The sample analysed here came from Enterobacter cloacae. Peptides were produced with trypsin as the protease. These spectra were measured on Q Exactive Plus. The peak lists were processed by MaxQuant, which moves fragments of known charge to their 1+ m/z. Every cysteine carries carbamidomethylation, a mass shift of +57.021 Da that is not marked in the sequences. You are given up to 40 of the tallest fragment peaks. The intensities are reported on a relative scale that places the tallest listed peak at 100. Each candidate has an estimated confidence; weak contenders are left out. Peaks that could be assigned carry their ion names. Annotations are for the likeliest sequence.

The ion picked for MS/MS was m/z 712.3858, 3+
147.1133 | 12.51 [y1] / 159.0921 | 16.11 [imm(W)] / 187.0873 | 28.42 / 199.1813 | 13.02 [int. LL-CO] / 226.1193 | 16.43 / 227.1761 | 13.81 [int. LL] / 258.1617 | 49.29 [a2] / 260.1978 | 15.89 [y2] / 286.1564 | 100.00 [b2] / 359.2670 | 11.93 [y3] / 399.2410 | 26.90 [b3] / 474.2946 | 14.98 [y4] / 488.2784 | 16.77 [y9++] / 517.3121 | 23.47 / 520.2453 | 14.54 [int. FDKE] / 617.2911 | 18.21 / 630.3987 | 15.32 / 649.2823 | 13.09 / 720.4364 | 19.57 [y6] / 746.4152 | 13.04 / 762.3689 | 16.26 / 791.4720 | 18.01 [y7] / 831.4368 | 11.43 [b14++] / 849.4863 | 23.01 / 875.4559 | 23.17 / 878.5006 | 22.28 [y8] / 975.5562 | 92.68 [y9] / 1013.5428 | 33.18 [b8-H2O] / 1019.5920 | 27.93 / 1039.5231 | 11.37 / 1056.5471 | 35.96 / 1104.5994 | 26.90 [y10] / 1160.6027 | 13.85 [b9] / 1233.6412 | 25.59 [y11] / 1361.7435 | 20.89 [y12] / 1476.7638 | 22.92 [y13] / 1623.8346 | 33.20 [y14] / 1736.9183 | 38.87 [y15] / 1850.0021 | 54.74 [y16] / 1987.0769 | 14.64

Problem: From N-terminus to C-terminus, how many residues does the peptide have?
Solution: Residue count: 18.

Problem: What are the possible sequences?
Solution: VWLLFDKEEPSAFVDVLK (99%)

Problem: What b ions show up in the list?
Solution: b2, b3, b9 and b14.

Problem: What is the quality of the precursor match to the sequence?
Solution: Calculated m/z: 712.3856; error: +0.2 ppm.

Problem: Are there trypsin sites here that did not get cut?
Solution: The enzyme failed to cut after K7, giving a count of 1.